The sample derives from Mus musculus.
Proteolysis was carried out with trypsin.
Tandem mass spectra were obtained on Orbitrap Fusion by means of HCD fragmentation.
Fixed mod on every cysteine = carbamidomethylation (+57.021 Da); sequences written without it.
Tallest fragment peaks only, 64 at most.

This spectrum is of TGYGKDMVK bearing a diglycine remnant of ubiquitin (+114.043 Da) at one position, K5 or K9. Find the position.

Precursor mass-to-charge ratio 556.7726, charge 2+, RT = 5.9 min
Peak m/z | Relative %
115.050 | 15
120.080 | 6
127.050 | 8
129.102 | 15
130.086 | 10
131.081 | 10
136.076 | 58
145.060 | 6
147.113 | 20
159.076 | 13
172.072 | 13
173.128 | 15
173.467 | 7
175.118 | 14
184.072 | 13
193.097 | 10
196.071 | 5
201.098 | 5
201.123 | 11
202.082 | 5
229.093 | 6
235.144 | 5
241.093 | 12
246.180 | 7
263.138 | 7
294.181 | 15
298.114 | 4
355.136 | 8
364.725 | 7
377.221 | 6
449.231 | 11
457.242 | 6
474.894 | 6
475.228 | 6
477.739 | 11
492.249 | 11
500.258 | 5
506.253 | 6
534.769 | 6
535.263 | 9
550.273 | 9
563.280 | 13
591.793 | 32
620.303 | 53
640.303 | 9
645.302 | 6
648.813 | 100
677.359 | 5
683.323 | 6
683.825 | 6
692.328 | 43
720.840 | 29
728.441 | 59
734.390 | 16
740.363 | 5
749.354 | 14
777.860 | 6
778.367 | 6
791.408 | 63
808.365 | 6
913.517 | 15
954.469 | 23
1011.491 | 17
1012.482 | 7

The assignment to K5 agrees with y1+ at 147.113, y2+ at 246.180 and y4+ at 492.249, while the assignment to K9 does not. Answer: K5 (TGYGK(+114.04)DMVK).

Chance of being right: 99%
Assigned peaks: 147.113 y1+ | 246.180 y2+ | 377.221 y3+ | 492.249 y4+ | 734.390 y5+ | 791.408 y6+ | 954.469 y7+ | 477.739 y7++ | 1011.491 y8+ | 506.253 y8++ | 159.076 b2+ | 129.102 y1-H2O+ | 130.086 y1-NH3+ | 131.081 a2+ | 136.076 imm Y